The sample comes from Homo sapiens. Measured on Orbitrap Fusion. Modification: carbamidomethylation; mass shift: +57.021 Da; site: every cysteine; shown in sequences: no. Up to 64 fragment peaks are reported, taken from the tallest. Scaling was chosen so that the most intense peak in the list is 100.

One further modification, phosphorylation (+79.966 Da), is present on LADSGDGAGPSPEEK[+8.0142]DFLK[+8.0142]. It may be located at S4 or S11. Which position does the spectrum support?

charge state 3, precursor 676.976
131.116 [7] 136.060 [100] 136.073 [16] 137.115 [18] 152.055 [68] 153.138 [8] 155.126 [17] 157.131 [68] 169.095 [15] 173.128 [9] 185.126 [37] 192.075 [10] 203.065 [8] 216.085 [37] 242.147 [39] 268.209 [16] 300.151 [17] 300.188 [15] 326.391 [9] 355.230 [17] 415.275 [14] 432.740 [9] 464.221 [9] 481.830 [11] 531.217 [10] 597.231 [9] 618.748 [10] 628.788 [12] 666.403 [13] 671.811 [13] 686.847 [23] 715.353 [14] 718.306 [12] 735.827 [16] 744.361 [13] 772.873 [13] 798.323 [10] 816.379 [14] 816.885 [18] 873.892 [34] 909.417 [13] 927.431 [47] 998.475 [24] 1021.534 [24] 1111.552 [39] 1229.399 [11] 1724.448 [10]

Checked against y11²⁺ at 671.811 and y13²⁺ at 735.827: S11 fits, no fit for S4. S11 is the modified position, so the peptide reads LADSGDGAGPS[+79.9663]PEEK[+8.0142]DFLK[+8.0142].

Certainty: near certain, 99%
Annotated peaks: 137.115 is y1-H2O; 155.126 is y1; 157.131 is a2; 185.126 is b2; 268.209 is y2; 300.151 is b3; 415.275 is y3; 666.403 is y5; 671.811 is y11²⁺; 686.847 is y13-H3PO4²⁺; 735.827 is y13²⁺; 744.361 is y14-H3PO4²⁺; 772.873 is y15-H3PO4²⁺; 816.379 is y16-H3PO4²⁺; 816.885 is y16-H3PO4²⁺ isotope; 873.892 is y17-H3PO4²⁺; 909.417 is y18-H3PO4²⁺; 1021.534 is y8